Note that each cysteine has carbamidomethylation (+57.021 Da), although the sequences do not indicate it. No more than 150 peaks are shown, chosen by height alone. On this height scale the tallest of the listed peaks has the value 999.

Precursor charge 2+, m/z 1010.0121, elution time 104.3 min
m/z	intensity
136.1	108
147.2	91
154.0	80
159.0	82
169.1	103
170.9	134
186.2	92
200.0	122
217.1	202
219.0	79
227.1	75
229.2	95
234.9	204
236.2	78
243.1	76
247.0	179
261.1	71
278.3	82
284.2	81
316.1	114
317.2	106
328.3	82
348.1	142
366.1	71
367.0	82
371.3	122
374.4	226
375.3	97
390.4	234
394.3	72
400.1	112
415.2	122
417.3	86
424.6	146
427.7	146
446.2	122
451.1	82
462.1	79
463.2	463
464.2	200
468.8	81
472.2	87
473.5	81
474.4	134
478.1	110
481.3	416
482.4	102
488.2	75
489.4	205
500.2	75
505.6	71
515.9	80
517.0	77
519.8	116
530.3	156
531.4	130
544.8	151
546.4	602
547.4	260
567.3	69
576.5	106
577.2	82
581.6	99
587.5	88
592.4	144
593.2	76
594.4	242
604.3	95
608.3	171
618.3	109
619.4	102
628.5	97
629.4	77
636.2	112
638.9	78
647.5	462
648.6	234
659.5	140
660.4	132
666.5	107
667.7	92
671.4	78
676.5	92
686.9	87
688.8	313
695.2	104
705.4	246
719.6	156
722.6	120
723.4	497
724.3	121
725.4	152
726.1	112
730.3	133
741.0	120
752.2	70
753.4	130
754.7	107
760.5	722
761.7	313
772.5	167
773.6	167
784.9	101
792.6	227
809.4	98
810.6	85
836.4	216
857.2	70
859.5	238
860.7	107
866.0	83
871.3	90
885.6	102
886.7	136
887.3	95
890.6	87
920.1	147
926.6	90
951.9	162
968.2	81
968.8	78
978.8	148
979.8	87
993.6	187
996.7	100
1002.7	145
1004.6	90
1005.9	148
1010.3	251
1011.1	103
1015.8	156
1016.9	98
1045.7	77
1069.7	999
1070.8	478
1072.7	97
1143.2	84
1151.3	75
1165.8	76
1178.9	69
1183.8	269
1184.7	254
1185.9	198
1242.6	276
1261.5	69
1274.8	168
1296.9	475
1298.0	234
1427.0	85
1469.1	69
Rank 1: DMSM(ox)LEINPLVLTGDGGLK (0.99)
Modified residues: oxidation on M4; Chemical formula: C86H147N21O30S2; Mass error: +1.6 ppm; Intensity explained: 39%; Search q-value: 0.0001; Protein match: Succinate--CoA ligase [ADP-forming] subunit beta (sucC, A0A1S1P7B2); Residues the ladder does not order: D1-M4, P9-L10, G16-L18
Peaks accounted for: 147.2 is y1 | 229.2 is b2-H2O | 374.4 is y4 | 463.2 is b4-H2O | 464.2 is b4-H2O isotope | 481.3 is b4 | 482.4 is b4 isotope | 489.4 is y5 | 546.4 is y6 | 547.4 is y6 isotope | 594.4 is b5 | 647.5 is y7 | 648.6 is y7 isotope | 705.4 is b6-H2O | 723.4 is b6 | 724.3 is b6 isotope | 760.5 is y8 | 761.7 is y8 isotope | 836.4 is b7 | 859.5 is y9 | 860.7 is y9 isotope | 1069.7 is y11 | 1070.8 is y11 isotope | 1165.8 is y12-H2O | 1183.8 is y12 | 1184.7 is y12 isotope | 1296.9 is y13 | 1298.0 is y13 isotope

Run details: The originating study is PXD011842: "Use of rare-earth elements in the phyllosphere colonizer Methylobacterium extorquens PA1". organism=Methylorubrum extorquens PA1. Sample details: strain: PA1; material: bacterial cells. Proteolytic enzyme: trypsin. Instrument: Orbitrap Fusion, HCD. The fragment scans are low resolution (about ±0.5 m/z).